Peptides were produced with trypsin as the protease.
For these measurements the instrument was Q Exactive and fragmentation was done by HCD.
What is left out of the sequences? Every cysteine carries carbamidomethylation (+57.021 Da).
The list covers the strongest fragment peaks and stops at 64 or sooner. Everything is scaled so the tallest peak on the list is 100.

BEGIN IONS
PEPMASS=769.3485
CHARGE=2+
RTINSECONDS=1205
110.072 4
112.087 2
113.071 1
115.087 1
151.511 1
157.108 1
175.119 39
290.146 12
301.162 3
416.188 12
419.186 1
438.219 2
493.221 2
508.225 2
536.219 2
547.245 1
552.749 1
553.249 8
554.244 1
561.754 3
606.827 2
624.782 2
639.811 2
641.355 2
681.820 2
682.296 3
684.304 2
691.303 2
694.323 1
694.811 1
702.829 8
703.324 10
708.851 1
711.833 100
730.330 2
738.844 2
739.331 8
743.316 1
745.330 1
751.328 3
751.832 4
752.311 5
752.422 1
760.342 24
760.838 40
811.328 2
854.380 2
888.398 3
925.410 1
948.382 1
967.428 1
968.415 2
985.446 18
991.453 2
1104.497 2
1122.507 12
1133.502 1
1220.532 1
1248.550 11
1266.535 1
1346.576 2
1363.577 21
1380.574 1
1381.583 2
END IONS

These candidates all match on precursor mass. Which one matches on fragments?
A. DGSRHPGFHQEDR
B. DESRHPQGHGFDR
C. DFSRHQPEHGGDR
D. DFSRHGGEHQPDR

Chosen: A (DGSRHPGFHQEDR). How many b and y ions match? 20 for A, 7 for B, 7 for C and 7 for D.

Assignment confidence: 0.99
Annotation:
175.119 → y1
290.146 → y2
419.186 → y3
547.245 → y4
684.304 → y5
888.398 → y7
985.446 → y8
493.221 → y8(2+)
1122.507 → y9
561.754 → y9(2+)
639.811 → y10(2+)
711.833 → y12(2+)
416.188 → b4
553.249 → b5
854.380 → b8
991.453 → b9
1248.550 → b11
624.782 → b11(2+)
1363.577 → b12
682.296 → b12(2+)
157.108 → y1-18
967.428 → y8-18
968.415 → y8-17
1104.497 → y9-18
552.749 → y9-18(2+)
702.829 → y12-18(2+)
703.324 → y12-17(2+)
536.219 → b5-17
760.342 → p-18(2+)
760.838 → p-17(2+)
301.162 → internal GSR
438.219 → internal GSRH
110.072 → H immonium
112.087 → R-17 immonium